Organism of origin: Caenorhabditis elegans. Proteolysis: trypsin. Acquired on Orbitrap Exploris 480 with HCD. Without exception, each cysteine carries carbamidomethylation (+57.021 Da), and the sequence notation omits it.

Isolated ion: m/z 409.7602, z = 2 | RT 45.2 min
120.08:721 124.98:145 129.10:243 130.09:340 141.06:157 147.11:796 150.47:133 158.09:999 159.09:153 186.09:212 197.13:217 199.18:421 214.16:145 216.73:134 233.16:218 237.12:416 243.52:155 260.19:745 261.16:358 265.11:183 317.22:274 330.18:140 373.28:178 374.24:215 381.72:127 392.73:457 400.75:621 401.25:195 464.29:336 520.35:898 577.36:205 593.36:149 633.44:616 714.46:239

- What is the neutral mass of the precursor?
  817.506 Da, from (m/z − 1.00728) × 2.

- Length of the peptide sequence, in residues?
  Number of residues: 7.

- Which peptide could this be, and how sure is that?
  NALFILK (0.95)

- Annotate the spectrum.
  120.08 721 imm(F)
124.98 145 ?
129.10 243 y1-18
130.09 340 y1-17
141.06 157 ?
147.11 796 y1
150.47 133 ?
158.09 999 a2
159.09 153 ?
186.09 212 b2
197.13 217 ?
199.18 421 ?
214.16 145 ?
216.73 134 ?
233.16 218 internal LF-28
237.12 416 ?
243.52 155 ?
260.19 745 y2
261.16 358 internal LF
265.11 183 ?
317.22 274 y5^2+
330.18 140 ?
373.28 178 y3
374.24 215 internal LFI
381.72 127 ?
392.73 457 ?
400.75 621 precursor-18^2+
401.25 195 precursor-17^2+
464.29 336 ?
520.35 898 y4
577.36 205 ?
593.36 149 ?
633.44 616 y5
714.46 239 ?

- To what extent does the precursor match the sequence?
  Error -0.4 ppm vs. calculated m/z 409.7604.